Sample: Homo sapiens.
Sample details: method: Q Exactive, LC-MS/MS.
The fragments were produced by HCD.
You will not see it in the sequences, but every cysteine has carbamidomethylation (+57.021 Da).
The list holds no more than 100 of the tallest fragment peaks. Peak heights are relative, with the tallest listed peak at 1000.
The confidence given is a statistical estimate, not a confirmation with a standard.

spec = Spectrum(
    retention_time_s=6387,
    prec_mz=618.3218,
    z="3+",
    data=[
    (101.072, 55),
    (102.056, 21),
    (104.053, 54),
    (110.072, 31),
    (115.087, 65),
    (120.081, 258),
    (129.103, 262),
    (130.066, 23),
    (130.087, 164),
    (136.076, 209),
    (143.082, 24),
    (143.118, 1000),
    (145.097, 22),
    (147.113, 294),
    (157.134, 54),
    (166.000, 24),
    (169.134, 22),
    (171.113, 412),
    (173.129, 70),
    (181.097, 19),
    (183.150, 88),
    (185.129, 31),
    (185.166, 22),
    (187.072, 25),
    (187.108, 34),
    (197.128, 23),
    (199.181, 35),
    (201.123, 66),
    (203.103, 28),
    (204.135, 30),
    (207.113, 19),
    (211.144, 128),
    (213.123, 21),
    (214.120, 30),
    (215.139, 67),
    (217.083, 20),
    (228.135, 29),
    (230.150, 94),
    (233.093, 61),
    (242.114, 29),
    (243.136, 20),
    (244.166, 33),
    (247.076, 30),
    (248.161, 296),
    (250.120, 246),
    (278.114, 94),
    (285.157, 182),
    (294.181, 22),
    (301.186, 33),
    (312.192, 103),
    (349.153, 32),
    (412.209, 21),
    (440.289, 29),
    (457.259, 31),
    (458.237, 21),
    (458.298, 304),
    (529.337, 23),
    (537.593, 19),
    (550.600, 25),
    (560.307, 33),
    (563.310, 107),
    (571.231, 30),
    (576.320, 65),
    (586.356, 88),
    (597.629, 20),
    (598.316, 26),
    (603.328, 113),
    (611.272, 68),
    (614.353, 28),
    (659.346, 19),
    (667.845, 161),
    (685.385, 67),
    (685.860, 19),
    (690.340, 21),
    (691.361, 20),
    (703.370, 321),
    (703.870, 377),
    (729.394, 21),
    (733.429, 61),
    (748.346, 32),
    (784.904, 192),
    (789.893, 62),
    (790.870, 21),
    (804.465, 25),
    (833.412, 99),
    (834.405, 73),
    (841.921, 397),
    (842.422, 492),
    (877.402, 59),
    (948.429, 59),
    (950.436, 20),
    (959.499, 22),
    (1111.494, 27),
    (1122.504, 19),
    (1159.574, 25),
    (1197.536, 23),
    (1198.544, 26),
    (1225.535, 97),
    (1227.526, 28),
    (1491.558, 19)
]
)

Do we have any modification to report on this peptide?
No.

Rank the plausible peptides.
- AVNYAENRMAFGAPLTK (confident, 99%)

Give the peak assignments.
y1: 147.113
y2: 248.161
y4: 458.298
y5: 529.337
y6: 586.356
y7: 733.429
y8: 804.465
y11++: 603.328
y12++: 667.845
y13++: 703.370
y14++: 784.904
y15++: 841.921
b2: 171.113
b3: 285.157
y1-H2O: 129.103
y1-NH3: 130.087
y2-H2O: 230.150
y4-H2O: 440.289
y15-NH3++: 833.412
a2: 143.118
int. PL-CO: 183.150
int. LT-H2O: 197.128
int. PL: 211.144
int. VN: 214.120
int. LT: 215.139
int. NY-CO: 250.120
int. NY: 278.114
int. PLT-H2O: 294.181
int. PLT: 312.192
int. NYA: 349.153
Imm-E: 102.056
Imm-M: 104.053
Imm-F: 120.081
Imm-Y: 136.076
y13++ 13C: 703.870
y15++ 13C: 842.422

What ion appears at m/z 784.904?
m/z 784.904 is identified as y14++, representing the last 14 residues (YAENRMAFGAPLTK), charge 2+.

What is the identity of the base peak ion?
Assignment for m/z 143.118: a2, i.e. the first 2 residues (AV), charge 1+, minus CO.

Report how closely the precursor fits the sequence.
That is an error of +7.2 ppm, since the calculated m/z is 618.3173.

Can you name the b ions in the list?
b2 and b3.